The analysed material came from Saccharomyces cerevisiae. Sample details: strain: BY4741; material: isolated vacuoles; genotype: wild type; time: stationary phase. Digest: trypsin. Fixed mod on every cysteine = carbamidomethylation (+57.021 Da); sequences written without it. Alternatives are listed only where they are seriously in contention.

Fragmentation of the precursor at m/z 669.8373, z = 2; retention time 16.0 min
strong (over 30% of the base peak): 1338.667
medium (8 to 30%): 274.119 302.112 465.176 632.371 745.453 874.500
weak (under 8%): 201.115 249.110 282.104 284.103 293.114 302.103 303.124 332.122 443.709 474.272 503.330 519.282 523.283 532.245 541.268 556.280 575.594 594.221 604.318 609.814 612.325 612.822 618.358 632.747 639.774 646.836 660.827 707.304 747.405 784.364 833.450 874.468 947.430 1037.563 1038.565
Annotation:
503.330	y4
632.371	y5
745.453	y6
874.500	y7
1037.563	y8
519.282	y8++
612.325	y9++
302.112	b2
465.176	b3
594.221	b4
707.304	b5
284.103	b2-H2O
274.119	a2
660.827	parent-H2O++
1338.667	parent
293.114	int. YE
612.822	y9++ isotope
Proposed peptide: DWYEIESIRK (99%)
Share of listed intensity explained: 83%
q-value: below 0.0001
From protein: Uncharacterized peptidase YFR006W (YFR006W, P43590)
Location: 233-242
Organism: Saccharomyces cerevisiae
Observed mass: 1337.660 Da
Order taken from the database: S7-K10